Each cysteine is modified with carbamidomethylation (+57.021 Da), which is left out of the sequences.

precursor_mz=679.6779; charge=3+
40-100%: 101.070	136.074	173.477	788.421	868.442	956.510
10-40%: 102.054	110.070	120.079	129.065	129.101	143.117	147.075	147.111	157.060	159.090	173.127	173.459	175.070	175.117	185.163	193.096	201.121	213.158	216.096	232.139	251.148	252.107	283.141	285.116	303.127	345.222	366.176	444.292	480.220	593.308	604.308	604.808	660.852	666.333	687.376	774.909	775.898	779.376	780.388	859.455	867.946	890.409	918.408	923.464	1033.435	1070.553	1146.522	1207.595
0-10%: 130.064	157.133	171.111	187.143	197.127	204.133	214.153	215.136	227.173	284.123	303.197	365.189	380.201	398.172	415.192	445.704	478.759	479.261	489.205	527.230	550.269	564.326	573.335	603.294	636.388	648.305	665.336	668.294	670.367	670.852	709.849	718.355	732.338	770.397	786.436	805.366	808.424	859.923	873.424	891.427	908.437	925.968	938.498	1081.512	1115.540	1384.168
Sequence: SSQWLDIHNPATNEVIGR
Conf.: 99%
Calculated monoisotopic mass: 2036.0076 Da
Matched intensity: 51%
Cleavages seen: 16 of 17
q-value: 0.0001
Source protein: Methylmalonate-semialdehyde/malonate-semialdehyde dehydrogenase [acylating], mitochondrial (ROHU_030053, A0A498M1U7)
Protein positions: 44-61
Organism: Labeo rohita
Order taken from the database: none
Interpreted peaks: 956.51 (y9); 788.42 (y7); 101.07 (imm Q); 868.44 (y15++ iso1); 1070.55 (y10); 110.07 (imm H); 867.95 (y15++); 175.12 (y1); 687.38 (y6); 1207.60 (y11); 774.91 (y14++); 604.81 (y11++ iso1); 147.08 (a2); 859.46 (y8); 159.09 (imm W); 604.31 (y11++); 923.46 (y16-NH3++); 345.22 (y3); 303.13 (b3); 444.29 (y4); 285.12 (b3-H2O); 480.22 (internal-DIHN); 175.07 (b2); 102.05 (imm E); 283.14 (internal-NPA); 366.18 (internal-DIH); 157.06 (b2-H2O); 232.14 (y2); 660.85 (y12++); 479.26 (internal-LDIH); 478.76 (y9++); 489.21 (b4); 573.34 (y5); 718.36 (y13++); 415.19 (internal-WLD); 709.85 (y13-NH3++); 1081.51 (b9); 938.50 (y9-H2O); 365.19 (internal-IHN)

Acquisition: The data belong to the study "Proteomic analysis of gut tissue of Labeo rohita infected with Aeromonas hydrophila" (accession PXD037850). This sample is of Labeo rohita origin. Recorded for this sample: material: intestine tissue; treatment: vehicle (PBS injection); time: 48 hours post infection. The protease used was trypsin. MS/MS on Orbitrap Fusion, fragmentation by HCD.